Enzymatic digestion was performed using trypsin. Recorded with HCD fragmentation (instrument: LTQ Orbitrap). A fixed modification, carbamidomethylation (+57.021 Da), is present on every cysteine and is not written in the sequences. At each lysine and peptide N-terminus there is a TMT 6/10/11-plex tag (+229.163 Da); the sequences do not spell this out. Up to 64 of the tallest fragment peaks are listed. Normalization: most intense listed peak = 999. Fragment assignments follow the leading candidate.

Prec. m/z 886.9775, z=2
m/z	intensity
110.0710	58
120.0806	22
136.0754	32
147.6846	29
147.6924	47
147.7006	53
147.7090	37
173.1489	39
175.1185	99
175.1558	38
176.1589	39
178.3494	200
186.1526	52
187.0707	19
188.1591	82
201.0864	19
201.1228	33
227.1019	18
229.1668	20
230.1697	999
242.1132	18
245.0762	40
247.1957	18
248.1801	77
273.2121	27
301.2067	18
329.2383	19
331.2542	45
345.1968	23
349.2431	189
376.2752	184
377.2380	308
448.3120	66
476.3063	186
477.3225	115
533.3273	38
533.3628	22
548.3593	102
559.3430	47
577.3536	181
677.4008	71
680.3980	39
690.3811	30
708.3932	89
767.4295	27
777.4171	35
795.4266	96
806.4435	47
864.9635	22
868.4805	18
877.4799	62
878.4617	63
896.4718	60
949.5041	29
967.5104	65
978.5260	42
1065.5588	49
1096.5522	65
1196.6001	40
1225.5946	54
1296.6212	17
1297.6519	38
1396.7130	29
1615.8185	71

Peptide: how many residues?
12 residues in total.

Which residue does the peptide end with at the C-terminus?
The residue is lysine (K).

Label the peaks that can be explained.
y1	376.2752
y2	477.3225
y3	548.3593
y4	677.4008
y5	806.4435
y6	877.4799
y7	978.5260
y8	1065.5588
y9	1196.6001
y10	1297.6519
y11	1396.7130
b1	377.2380
b2	476.3063
b3	577.3536
b4	708.3932
b5	795.4266
b6	896.4718
b7	967.5104
b8	1096.5522
b9	1225.5946
b10	1296.6212
b3-H2O	559.3430
b4-H2O	690.3811
b5-H2O	777.4171
b7-H2O	949.5041
a1	349.2431
a2	448.3120
a4	680.3980
a5	767.4295
a6	868.4805
precursor-NH3++	878.4617
int(AE)	201.0864
int(VT)	201.1228
F immonium	120.0806
intact tag	230.1697

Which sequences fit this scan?
#1 FVTMSTAEEATK | very high, 99%

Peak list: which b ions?
b1, b2, b3, b4, b5, b6, b7, b8, b9 and b10.

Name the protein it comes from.
Scaffold attachment factor B1 (SAFB, Q15424, Homo sapiens), residues 451 to 462 (not unique: other genes encoding it, 1).

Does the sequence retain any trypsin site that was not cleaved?
Missed cleavages: none.

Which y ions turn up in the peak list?
y1, y2, y3, y4, y5, y6, y7, y8, y9, y10 and y11.